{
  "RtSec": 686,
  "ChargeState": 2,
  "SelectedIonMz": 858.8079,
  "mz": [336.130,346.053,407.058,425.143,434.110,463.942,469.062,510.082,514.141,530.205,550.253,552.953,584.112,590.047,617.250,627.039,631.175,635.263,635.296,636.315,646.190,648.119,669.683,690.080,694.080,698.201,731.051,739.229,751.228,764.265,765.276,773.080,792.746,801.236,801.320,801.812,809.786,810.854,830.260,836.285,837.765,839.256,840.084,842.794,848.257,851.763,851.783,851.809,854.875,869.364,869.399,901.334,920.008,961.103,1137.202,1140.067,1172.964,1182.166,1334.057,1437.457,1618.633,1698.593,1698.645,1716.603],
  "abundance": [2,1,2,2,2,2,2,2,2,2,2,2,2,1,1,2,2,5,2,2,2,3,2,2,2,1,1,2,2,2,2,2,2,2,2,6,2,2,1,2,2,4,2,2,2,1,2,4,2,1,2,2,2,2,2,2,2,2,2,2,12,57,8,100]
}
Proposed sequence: EHS(+79.97)PDSDAYNSGDDK, probability 0.90
Elemental formula: C65H94N19O34P; Theoretical neutral mass: 1715.5948 Da; Matched intensity: 39%; Cleavages seen: 4 of 14; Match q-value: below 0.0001; Source protein: Zinc finger CCCH domain-containing protein 13 (ZC3H13, Q5T200); Residues: 843-857; Organism: Homo sapiens; Measured neutral mass: 1715.601 Da; Residues the ladder does not order: E1-S3, P4-D5, S6-D7, A8-Y9, N10-K15
Ions assigned: 1716.603 [prec], 635.263 [y6], 434.110 [b3], 336.130 [b3-H3PO4], 848.257 [b7], 1437.457 [b13-H2O], 646.190 [b5], 617.250 [y6-H2O], 869.364 [y8]

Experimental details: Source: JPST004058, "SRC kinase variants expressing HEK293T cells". Sample: Homo sapiens. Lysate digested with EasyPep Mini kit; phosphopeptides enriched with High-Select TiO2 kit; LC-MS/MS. Sample conditions: strain: HEK293T; material: cell lysate; extract: TiO2 phosphopeptide enrichment. Protease for the digest: trypsin.